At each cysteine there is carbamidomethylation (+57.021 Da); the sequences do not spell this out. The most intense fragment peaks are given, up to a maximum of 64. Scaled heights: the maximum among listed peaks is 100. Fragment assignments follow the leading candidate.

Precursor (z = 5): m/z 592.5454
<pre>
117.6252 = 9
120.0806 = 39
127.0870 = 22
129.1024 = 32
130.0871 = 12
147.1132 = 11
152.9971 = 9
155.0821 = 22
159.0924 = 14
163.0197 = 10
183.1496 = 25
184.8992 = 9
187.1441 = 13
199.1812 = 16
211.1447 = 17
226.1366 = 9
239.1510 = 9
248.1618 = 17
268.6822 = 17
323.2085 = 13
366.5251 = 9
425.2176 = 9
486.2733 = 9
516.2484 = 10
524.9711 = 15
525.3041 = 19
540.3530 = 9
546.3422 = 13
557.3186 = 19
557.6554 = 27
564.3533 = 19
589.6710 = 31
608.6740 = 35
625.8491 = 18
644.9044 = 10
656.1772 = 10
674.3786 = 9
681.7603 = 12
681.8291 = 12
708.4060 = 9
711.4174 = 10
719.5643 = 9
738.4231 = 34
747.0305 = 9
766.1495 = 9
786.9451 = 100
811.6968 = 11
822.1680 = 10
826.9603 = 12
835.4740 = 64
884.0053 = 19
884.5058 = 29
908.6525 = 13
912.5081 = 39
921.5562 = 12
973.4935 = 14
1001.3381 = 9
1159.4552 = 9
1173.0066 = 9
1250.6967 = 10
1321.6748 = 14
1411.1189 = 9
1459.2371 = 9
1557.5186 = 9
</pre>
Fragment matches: y1 at 147.1132 | y2 at 248.1618 | y11 at 1250.6967 | y11(2+) at 625.8491 | y13(2+) at 738.4231 | y14(2+) at 786.9451 | y14(3+) at 524.9711 | y15(2+) at 835.4740 | y15(3+) at 557.3186 | y16(2+) at 884.0053 | y16(3+) at 589.6710 | y17(2+) at 912.5081 | y17(3+) at 608.6740 | b5 at 564.3533 | b8 at 921.5562 | y1-H2O at 129.1024 | y1-NH3 at 130.0871 | y15-NH3(2+) at 826.9603 | b2-H2O at 239.1510 | b2-H2O(2+) at 120.0806 | b5-H2O at 546.3422 | internal GP-CO at 127.0870 | internal GP at 155.0821 | internal PL-CO at 183.1496 | internal PL at 211.1447 | internal PPK at 323.2085 | y14(3+) M+1 at 525.3041 | y15(3+) M+1 at 557.6554 | y16(2+) M+1 at 884.5058
Suggested sequence: QKPLPPLFTLGPPPPKPNRPPNVDLTK
Confidence: 90%
Mods: none | Calculated monoisotopic mass: 2957.6855 Da | Mass error: +1.7 ppm | Matched intensity: 67% | Backbone bonds with an ion: 10 of 26 | Source protein: FYN-binding protein 1 (FYB1, O15117) | Position in protein: 344-370 | Protein's organism: Homo sapiens | Order taken from the database: Q1-P5, P6-F8, T9-L10, P15-K16, P17-L25

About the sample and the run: Sample source (organism): Homo sapiens. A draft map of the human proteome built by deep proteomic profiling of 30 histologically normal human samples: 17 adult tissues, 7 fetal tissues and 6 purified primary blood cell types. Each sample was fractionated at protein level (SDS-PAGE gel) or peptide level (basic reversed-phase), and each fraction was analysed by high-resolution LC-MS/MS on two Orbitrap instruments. Proteins were proteolysed with trypsin. For these spectra the fragmentation method was HCD.